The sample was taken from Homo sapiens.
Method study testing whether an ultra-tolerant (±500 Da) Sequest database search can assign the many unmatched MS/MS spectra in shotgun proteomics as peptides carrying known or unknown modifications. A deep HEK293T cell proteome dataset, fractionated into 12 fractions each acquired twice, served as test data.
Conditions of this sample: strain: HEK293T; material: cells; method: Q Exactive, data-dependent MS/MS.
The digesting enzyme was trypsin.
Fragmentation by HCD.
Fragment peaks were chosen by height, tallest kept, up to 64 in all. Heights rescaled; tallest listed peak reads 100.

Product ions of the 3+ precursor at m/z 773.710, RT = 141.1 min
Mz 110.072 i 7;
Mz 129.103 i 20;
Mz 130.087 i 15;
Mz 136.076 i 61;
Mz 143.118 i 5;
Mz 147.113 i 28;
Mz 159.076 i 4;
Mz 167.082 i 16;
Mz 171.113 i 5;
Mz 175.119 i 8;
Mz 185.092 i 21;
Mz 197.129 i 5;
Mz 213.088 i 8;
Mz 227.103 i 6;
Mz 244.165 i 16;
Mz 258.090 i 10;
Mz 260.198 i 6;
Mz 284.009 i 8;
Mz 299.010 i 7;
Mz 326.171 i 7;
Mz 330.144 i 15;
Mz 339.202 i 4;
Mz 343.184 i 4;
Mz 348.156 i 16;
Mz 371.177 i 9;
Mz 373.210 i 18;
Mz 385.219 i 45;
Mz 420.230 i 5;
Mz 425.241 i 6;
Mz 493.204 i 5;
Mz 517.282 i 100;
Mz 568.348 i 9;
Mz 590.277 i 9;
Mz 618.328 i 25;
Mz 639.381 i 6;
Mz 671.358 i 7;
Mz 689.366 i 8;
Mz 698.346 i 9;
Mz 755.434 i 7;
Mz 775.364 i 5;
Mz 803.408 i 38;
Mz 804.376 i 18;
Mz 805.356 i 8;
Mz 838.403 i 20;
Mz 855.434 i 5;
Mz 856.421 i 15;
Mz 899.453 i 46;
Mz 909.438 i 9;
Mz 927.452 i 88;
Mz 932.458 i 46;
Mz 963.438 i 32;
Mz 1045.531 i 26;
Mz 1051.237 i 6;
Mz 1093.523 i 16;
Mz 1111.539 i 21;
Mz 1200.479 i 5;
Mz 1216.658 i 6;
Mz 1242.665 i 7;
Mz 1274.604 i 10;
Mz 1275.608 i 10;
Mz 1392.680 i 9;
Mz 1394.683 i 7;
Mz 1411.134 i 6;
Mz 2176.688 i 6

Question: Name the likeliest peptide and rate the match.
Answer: RLDPSEGTAPSYLENATPC[Carbamidomethyl]IK (very likely)

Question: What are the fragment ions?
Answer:
y1	147.113
y2	260.198
y3	420.230
y4	517.282
y5	618.328
y6	689.366
y7	803.408
y8	932.458
y9	1045.531
y12	1392.680
b3	385.219
b6	698.346
b8	856.421
b9	927.452
b11	1111.539
b12	1274.604
y1-H2O	129.103
y1-NH3	130.087
y6-H2O	671.358
b8-H2O	838.403
b9-H2O	909.438
b11-H2O	1093.523
a9	899.453
internal GT	159.076
internal PS-H2O	167.082
internal PS	185.092
internal DP	213.088
internal PC[Carbamidomethyl]	258.090
internal LDP	326.171
internal PSY-H2O	330.144
internal PSY	348.156
internal PC[Carbamidomethyl]I	371.177
imm(Y)	136.076
b12 13C	1275.608

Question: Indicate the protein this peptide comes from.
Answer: Transcription factor COE3 (EBF3, Q9H4W6), residues 246 to 266.

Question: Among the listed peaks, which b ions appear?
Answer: b3, b6, b8, b9, b11 and b12.

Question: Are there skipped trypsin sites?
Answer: Missed after R1; count 1.